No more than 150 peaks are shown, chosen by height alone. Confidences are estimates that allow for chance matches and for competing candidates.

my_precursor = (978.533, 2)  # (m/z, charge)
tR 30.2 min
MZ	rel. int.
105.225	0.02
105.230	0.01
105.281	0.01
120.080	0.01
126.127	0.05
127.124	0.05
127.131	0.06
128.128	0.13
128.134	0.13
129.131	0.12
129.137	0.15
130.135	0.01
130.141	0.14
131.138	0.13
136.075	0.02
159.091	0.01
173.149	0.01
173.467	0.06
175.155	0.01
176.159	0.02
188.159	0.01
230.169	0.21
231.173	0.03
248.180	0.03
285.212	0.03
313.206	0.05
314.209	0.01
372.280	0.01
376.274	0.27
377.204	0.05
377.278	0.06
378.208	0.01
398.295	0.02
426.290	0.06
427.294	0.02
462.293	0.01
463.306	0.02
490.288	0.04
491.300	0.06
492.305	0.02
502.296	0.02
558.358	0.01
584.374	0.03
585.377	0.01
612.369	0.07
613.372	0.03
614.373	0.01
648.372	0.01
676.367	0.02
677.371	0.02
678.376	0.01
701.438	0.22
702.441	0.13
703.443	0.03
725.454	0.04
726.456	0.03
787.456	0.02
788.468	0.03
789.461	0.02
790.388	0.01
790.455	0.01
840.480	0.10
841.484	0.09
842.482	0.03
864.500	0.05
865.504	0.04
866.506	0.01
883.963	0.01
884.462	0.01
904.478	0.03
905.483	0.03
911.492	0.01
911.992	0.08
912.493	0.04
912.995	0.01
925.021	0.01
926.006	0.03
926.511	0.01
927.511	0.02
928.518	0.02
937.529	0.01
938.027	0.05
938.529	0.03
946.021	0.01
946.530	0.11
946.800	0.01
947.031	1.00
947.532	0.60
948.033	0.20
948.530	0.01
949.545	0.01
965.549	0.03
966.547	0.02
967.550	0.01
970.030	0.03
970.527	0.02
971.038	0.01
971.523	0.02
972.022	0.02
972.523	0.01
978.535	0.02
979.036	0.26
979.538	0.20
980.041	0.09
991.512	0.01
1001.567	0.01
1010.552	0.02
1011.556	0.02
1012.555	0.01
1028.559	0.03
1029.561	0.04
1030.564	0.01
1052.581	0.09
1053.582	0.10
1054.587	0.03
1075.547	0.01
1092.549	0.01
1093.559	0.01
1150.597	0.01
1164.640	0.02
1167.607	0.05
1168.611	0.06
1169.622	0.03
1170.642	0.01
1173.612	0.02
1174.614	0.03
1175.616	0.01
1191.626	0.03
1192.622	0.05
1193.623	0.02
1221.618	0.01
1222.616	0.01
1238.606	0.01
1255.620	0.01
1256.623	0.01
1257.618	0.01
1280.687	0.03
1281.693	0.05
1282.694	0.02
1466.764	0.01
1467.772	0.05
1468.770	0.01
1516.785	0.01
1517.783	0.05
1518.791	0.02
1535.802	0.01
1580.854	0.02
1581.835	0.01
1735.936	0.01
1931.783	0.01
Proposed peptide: (+229.16)-M(+15.99)LWLDSTYPIDK(+229.16)
Certainty: 99%
Molecular formula: C85[13C]8H144N16[15N]2O25S | Calculated monoisotopic mass: 1955.0480 Da | Cleavages seen: 10 of 11 | Protein match: Glucanase (CTHT_0031000, G0S477) | Organism: Chaetomium thermophilum | Order not fixed by the main ion series: P9-I10
Labelled peaks: 376.27: y1; 701.44: y4; 230.17: tag ion; 129.14: reporter; 130.14: reporter; 128.13: reporter; 702.44: y4 13C; 128.13: reporter; 131.14: reporter; 129.13: reporter; 946.53: p-CH4SO++; 840.48: b5-CH4SO; 1053.58: y7 13C; 841.48: b5-CH4SO 13C; 1052.58: y7; 612.37: b3-CH4SO; 127.13: reporter; 491.30: y2; 377.28: y1 13C; 426.29: b2-CH4SO; 1168.61: y8 13C; 377.20: b1; 126.13: reporter; 864.50: y5; 127.12: reporter; 1167.61: y8; 725.45: b4-CH4SO; 865.50: y5 13C; 490.29: b2; 613.37: b3-CH4SO 13C; 726.46: b4-CH4SO 13C; 1191.63: b8-CH4SO; 1054.59: y7 13C2; 904.48: b5; 905.48: b5 13C; 1169.62: y8 13C2; 703.44: y4 13C2; 965.55: y6; 1028.56: b7-CH4SO; 231.17: tag ion 13C; 1280.69: y9; 842.48: b5-CH4SO 13C2; 676.37: b3; 966.55: y6 13C; 927.51: b6-CH4SO; 492.31: y2 13C; 928.52: b6-CH4SO 13C; 427.29: b2-CH4SO 13C; 136.08: Imm-Y; 677.37: b3 13C; 978.54: p++; 378.21: b1 13C; 462.29: a2; 130.14: reporter; 1093.56: b7 13C; 1466.76: y10; 1516.79: b11-CH4SO; 1092.55: b7; 866.51: y5 13C2; 159.09: Imm-W; 1256.62: b8 13C; 614.37: b3-CH4SO 13C2; 991.51: b6; 1257.62: b8 13C2; 648.37: a3; 1255.62: b8; 967.55: y6 13C2; 678.38: b3 13C2

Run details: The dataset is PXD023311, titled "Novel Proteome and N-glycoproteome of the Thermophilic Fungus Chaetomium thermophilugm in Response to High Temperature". Species: Thermochaetoides thermophila. Recorded for this sample: strain: CGMCC 3.17990; material: mycelium; medium: CCM medium; time: 3 days growth; temperature: 30, 50 and 55 °C mixed in one TMT set; fraction: 7. Enzyme: trypsin. Run on Q Exactive Plus, fragmented with HCD.